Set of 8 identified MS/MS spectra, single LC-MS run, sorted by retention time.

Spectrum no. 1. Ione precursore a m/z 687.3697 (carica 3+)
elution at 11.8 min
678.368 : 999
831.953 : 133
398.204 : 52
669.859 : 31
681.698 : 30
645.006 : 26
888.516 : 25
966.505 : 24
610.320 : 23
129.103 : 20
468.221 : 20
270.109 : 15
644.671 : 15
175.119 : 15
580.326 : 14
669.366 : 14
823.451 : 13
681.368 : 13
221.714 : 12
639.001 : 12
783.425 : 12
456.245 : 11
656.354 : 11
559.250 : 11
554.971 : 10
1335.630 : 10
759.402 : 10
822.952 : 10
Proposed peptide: KPGDPPGPPRPPKEPGPPDK, 0.90
Peaks accounted for: 129.103 [y1-H2O+]; 270.109 [internal PGD]; 398.204 [b4+]; 456.245 [y4+]; 610.320 [y6+]; 644.671 [y19+++]; 645.006 [y19+++ 13C]; 681.368 [p-H2O+++]; 681.698 [p-NH3+++]; 783.425 [y15++]; 822.952 [y16-H2O++]; 823.451 [y16-H2O++ 13C]; 831.953 [y16++]; 966.505 [y19++]

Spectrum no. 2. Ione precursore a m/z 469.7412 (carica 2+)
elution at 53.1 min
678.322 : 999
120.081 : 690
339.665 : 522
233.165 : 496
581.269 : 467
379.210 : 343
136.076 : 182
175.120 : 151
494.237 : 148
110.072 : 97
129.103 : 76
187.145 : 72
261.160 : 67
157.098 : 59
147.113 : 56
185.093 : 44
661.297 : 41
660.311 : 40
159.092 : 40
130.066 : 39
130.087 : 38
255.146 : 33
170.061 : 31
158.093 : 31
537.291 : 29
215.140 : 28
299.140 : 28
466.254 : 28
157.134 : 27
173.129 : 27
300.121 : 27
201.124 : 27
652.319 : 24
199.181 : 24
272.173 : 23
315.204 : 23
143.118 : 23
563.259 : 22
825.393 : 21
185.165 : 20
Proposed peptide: LFPSDGFR, 0.99
Peaks accounted for: 120.081 [F immonium]; 157.098 [internal PS-CO]; 158.093 [y1-NH3+]; 175.120 [y1+]; 185.093 [internal PS]; 233.165 [a2+]; 261.160 [b2+]; 300.121 [internal PSD]; 339.665 [y6++]; 379.210 [y3+]; 494.237 [y4+]; 563.259 [y5-H2O+]; 581.269 [y5+]; 660.311 [y6-H2O+]; 661.297 [y6-NH3+]; 678.322 [y6+]; 825.393 [y7+]

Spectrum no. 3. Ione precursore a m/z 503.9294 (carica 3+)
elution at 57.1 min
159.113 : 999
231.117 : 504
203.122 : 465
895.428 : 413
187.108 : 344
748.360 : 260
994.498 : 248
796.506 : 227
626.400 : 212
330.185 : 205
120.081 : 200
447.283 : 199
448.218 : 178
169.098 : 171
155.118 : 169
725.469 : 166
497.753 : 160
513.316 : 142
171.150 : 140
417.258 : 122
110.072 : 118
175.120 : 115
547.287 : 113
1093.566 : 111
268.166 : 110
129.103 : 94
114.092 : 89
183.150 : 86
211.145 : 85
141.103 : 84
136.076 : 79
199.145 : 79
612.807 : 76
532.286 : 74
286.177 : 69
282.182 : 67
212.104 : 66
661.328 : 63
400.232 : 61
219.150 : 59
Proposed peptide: SVVMVVFSEDKNR, 0.99
Peaks accounted for: 120.081 [F immonium]; 159.113 [a2+]; 169.098 [b2-H2O+]; 171.150 [internal VV-CO]; 175.120 [y1+]; 187.108 [b2+]; 199.145 [internal VV]; 203.122 [internal VM-CO]; 231.117 [internal VM]; 268.166 [b3-H2O+]; 286.177 [b3+]; 330.185 [internal VVM]; 400.232 [y3-NH3+]; 417.258 [y3+]; 448.218 [y7++]; 497.753 [y8++]; 532.286 [y4+]; 547.287 [y9++]; 612.807 [y10++]; 661.328 [y5+]; 748.360 [y6+]; 895.428 [y7+]; 994.498 [y8+]; 1093.566 [y9+]

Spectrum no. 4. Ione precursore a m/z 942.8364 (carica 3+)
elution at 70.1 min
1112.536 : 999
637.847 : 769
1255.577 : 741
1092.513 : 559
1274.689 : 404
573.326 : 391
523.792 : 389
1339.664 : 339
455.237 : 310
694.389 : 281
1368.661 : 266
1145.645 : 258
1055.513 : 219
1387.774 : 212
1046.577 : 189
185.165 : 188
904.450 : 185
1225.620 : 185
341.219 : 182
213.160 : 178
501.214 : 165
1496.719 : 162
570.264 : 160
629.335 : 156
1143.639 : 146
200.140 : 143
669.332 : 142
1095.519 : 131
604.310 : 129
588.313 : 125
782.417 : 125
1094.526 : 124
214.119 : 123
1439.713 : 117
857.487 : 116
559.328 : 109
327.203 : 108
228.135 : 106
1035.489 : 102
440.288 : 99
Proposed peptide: VLQVLHQNNVELVNIGGTDIVDGNHK isolated at M+1, 0.90
Peaks accounted for: 185.165 [a2+]; 200.140 [internal QV-CO]; 213.160 [b2+]; 214.119 [internal NV]; 228.135 [internal QV]; 327.203 [internal LVN]; 341.219 [b3+]; 440.288 [b4+]; 455.237 [y4+]; 523.792 [b9++]; 570.264 [y5+]; 573.326 [b10++]; 604.310 [y12-H2O++]; 629.335 [b11-NH3++]; 637.847 [b11++]; 669.332 [y6+]; 694.389 [b12++]; 782.417 [y7+]; 857.487 [b15++]; 1046.577 [b9+]; 1055.513 [y10+]; 1094.526 [y11-H2O+]; 1095.519 [y11-NH3+]; 1112.536 [y11+]; 1145.645 [b10+]; 1225.620 [y12+]; 1274.689 [b11+]; 1339.664 [y13+]; 1387.774 [b12+]

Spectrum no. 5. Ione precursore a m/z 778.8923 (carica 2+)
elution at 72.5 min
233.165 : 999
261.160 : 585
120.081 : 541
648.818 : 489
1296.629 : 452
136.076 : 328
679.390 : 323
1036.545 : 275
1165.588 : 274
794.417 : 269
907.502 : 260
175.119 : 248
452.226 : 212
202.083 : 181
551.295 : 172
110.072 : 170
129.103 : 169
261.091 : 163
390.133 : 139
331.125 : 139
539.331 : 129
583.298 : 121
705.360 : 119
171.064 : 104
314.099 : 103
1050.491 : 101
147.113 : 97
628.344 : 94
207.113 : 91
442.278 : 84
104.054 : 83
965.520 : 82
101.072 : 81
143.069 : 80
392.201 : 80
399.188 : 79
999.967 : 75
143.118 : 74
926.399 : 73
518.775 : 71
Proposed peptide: FIMEELDKVYNR, 0.99
Peaks accounted for: 104.054 [M immonium]; 120.081 [F immonium]; 136.076 [Y immonium]; 175.119 [y1+]; 233.165 [a2+]; 261.091 [internal ME]; 261.160 [b2+]; 390.133 [internal MEE]; 392.201 [b3+]; 452.226 [y3+]; 518.775 [y8++]; 551.295 [y4+]; 583.298 [y9++]; 648.818 [y10++]; 679.390 [y5+]; 705.360 [y11++]; 794.417 [y6+]; 907.502 [y7+]; 1036.545 [y8+]; 1165.588 [y9+]; 1296.629 [y10+]

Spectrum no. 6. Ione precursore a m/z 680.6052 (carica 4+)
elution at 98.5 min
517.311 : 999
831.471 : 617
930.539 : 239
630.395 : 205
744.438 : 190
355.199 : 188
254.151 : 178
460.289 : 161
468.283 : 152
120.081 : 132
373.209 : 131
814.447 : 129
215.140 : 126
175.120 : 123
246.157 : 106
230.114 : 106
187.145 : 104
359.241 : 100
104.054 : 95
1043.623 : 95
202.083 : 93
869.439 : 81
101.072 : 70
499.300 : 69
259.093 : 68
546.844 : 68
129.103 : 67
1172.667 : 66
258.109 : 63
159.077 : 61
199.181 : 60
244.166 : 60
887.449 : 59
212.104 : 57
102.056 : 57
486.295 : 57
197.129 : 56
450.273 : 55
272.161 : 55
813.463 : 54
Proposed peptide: GTITIQDTGIGMTQEELVSNLGTIAR isolated at M+1, 0.90
Peaks accounted for: 101.072 [Q immonium]; 102.056 [E immonium]; 104.054 [M immonium]; 159.077 [b2+]; 175.120 [y1+]; 187.145 [internal TI-CO]; 197.129 [internal TI-H2O]; 202.083 [internal SN]; 212.104 [internal TQ-H2O]; 215.140 [internal TI]; 230.114 [internal TQ]; 244.166 [a3+]; 246.157 [y2+]; 254.151 [b3-H2O+]; 258.109 [internal QE]; 259.093 [internal EE]; 272.161 [b3+]; 355.199 [b4-H2O+]; 359.241 [y3+]; 373.209 [b4+]; 460.289 [y4+]; 468.283 [b5-H2O+]; 486.295 [b5+]; 499.300 [y5-H2O+]; 517.311 [y5+]; 630.395 [y6+]; 744.438 [y7+]; 813.463 [y8-H2O+]; 814.447 [y8-NH3+]; 831.471 [y8+]; 869.439 [b9-H2O+]; 887.449 [b9+]; 930.539 [y9+]; 1043.623 [y10+]; 1172.667 [y11+]

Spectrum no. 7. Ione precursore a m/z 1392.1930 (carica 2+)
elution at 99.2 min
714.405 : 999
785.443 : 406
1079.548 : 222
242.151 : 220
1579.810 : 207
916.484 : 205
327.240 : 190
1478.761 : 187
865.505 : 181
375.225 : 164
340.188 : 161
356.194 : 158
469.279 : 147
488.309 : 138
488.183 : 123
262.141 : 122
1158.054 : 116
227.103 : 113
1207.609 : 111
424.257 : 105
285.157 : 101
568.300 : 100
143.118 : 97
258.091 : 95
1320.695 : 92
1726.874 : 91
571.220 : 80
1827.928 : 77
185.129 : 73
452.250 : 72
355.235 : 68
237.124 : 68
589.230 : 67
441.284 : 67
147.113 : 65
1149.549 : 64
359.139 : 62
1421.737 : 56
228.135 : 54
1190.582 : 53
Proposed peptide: LAGINPC[Carbamidomethyl]TETFTGTLQYMAPEIIDK, 0.90
Peaks accounted for: 147.113 [y1+]; 185.129 [b2+]; 227.103 [internal PE]; 228.135 [internal IN]; 242.151 [b3+]; 258.091 [internal PC[Carbamidomethyl]]; 262.141 [y2+]; 285.157 [internal GIN]; 327.240 [a4+]; 340.188 [internal PEI]; 355.235 [b4+]; 356.194 [internal AGIN]; 359.139 [internal PC[Carbamidomethyl]T]; 375.225 [y3+]; 441.284 [a5+]; 452.250 [b5-NH3+]; 469.279 [b5+]; 488.183 [internal PC[Carbamidomethyl]TE]; 488.309 [y4+]; 568.300 [internal PEIID]; 589.230 [internal PC[Carbamidomethyl]TET]; 714.405 [y6+]; 785.443 [y7+]; 916.484 [y8+]; 1079.548 [y9+]; 1149.549 [y20-NH3++]; 1158.054 [y20++]; 1190.582 [y10-NH3+]; 1207.609 [y10+]; 1320.695 [y11+]; 1421.737 [y12+]; 1478.761 [y13+]; 1579.810 [y14+]; 1726.874 [y15+]; 1827.928 [y16+]

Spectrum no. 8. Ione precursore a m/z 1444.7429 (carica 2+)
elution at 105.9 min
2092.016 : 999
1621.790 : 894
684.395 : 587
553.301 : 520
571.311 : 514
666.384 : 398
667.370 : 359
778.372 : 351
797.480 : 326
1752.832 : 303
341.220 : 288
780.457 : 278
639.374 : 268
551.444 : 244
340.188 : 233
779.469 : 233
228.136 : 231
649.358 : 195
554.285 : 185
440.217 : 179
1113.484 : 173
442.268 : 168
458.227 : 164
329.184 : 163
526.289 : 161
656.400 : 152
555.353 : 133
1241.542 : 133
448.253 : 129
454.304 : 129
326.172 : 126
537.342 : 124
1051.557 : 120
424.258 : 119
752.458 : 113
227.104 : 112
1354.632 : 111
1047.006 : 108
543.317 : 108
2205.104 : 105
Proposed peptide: ETLNLLLPEIMPGLIQGYDNSESSVR, 0.90
Peaks accounted for: 227.104 [internal PE]; 228.136 [internal LN]; 326.172 [b3-H2O+]; 329.184 [internal TLN]; 340.188 [internal LPE]; 341.220 [internal LNL]; 440.217 [b4-H2O+]; 442.268 [internal TLNL]; 448.253 [y4+]; 454.304 [internal LNLL]; 458.227 [b4+]; 543.317 [a5+]; 553.301 [b5-H2O+]; 554.285 [b5-NH3+]; 571.311 [b5+]; 656.400 [a6+]; 666.384 [b6-H2O+]; 667.370 [b6-NH3+]; 684.395 [b6+]; 778.372 [y7+]; 779.469 [b7-H2O+]; 780.457 [b7-NH3+]; 797.480 [b7+]; 1113.484 [y10+]; 1241.542 [y11+]; 1354.632 [y12+]; 1621.790 [y15+]; 1752.832 [y16+]; 2092.016 [y19+]; 2205.104 [y20+]

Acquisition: The sample was taken from Homo sapiens. The peptides result from digestion with trypsin. The fragments were produced by HCD.